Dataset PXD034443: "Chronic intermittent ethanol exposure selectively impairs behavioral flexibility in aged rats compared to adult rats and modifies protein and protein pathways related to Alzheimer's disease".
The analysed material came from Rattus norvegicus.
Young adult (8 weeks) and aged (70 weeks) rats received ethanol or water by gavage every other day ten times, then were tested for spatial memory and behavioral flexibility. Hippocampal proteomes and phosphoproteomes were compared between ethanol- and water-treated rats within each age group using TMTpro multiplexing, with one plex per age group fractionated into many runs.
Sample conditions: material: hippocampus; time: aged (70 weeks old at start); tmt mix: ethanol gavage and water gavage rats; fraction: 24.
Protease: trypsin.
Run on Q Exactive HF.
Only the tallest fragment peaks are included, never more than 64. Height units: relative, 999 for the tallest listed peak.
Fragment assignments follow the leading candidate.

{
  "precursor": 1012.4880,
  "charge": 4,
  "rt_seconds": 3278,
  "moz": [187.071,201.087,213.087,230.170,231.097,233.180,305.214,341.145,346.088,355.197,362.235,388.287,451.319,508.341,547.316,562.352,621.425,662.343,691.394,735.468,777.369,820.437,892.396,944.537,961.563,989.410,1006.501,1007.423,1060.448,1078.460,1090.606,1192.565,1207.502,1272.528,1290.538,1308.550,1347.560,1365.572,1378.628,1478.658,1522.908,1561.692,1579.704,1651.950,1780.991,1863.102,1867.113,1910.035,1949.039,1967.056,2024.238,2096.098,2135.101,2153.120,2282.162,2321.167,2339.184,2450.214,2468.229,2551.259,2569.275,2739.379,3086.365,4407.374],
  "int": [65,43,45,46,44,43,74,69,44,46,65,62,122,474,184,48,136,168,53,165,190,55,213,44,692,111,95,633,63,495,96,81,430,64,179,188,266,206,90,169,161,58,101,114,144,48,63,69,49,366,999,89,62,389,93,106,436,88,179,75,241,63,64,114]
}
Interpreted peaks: y1 +K[TMTpro] 451.319, y2 +G 508.341, y3 +L 621.425, y4 +N 735.468, y6 +PE 961.563, y7 +E 1090.606, y8 +K[TMTpro] 1522.908, y9 +E 1651.950, y10 +E 1780.991, y11 +E 1910.035, y12 +G 1967.056, y13 +E 2096.098, y14 +G 2153.120, y15 +E 2282.162, y16 +G 2339.184, y17 +E 2468.229, y18 +T 2569.275, y20 +GL 2739.379, b1 +[TMTpro]-G 362.235, b3 +GQ 547.316, b4 +D 662.343, b5 +D 777.369, b6 +D 892.396, b7 +D 1007.423, b8 +A 1078.460, b9 +E 1207.502, b10 +T 1308.550, b11 +G 1365.572, b12 +L 1478.658, b13 +T 1579.704, b24 3086.365, y6-NH3 944.537, y12-H2O 1949.039, y14-H2O 2135.101, y16-H2O 2321.167, y17-H2O 2450.214, y18-H2O 2551.259, b7-H2O 989.410, b8-H2O 1060.448, b10-H2O 1290.538, b11-H2O 1347.560, b13-H2O 1561.692, int DA 187.071, int AE 201.087, int ET-H2O 213.087, int ET 231.097, int PEN 341.145, int DDD 346.088, int EK[TMTpro] 562.352, int EEK[TMTpro] 691.394, int EEEK[TMTpro] 820.437, whole tag 305.214
Sequences that fit:
* [TMTpro]-GGQDDDDAETGLTEGEGEGEEEK[TMTpro]EPENLGK[TMTpro] [99%]
PTMs: a TMTpro tag on the N-terminus, a TMTpro tag on K23 and a TMTpro tag on K30 | Formula: C148[13C]21H267N37[15N]6O70 | Calculated monoisotopic mass: 4045.9182 Da | Mass error: +1.2 ppm | Share of listed intensity explained: 83% | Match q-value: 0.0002 | Protein match: Synaptotagmin-2 (Syt2, P29101) | Location: 116-145 | Order not fixed by the main ion series: G2-Q3, P25-E26